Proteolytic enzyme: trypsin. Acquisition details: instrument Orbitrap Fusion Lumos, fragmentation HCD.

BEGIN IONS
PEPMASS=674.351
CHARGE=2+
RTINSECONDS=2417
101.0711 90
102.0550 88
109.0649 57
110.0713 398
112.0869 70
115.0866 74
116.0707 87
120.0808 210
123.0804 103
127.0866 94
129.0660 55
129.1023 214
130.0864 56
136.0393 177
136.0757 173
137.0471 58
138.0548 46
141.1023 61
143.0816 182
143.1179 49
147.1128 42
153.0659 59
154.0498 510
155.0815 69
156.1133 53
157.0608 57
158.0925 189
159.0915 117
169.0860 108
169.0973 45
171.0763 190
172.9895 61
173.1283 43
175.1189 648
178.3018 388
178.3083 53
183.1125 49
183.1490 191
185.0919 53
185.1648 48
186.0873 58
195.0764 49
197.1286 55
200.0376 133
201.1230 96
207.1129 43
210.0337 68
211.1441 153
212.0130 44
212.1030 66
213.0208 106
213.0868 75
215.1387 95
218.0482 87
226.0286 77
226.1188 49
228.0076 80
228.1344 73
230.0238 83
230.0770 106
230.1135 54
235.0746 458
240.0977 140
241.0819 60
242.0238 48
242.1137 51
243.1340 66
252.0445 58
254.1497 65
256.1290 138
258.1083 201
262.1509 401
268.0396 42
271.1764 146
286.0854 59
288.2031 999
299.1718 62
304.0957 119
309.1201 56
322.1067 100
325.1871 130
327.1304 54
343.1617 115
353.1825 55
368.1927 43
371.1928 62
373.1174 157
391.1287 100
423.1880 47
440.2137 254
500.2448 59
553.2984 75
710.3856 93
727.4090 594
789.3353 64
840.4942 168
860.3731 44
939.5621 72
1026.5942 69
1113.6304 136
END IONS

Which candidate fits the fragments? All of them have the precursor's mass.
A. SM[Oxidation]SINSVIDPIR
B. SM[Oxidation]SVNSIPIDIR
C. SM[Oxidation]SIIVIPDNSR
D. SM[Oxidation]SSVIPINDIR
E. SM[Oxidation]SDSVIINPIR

Option D. Count of matched b and y ions: 6 for A, 6 for B, 6 for C, 9 for D and 6 for E.

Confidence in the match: 0.99
Ions assigned: {"imm. R-NH3": 112.0869, "y1-NH3+": 158.0925, "b2-CH4SO+": 171.0763, "y1+": 175.1189, "b2+": 235.0746, "b3-CH4SO+": 258.1083, "y2-NH3+": 271.1764, "y2+": 288.2031, "b3-H2O+": 304.0957, "b3+": 322.1067, "int. PIN": 325.1871, "int. IND": 343.1617, "b4-H2O+": 391.1287, "int. PIND": 440.2137, "y4-NH3+": 500.2448, "int. PINDI": 553.2984, "y6-NH3+": 710.3856, "y6+": 727.4090, "y7+": 840.4942, "y8+": 939.5621, "y9+": 1026.5942, "y10+": 1113.6304}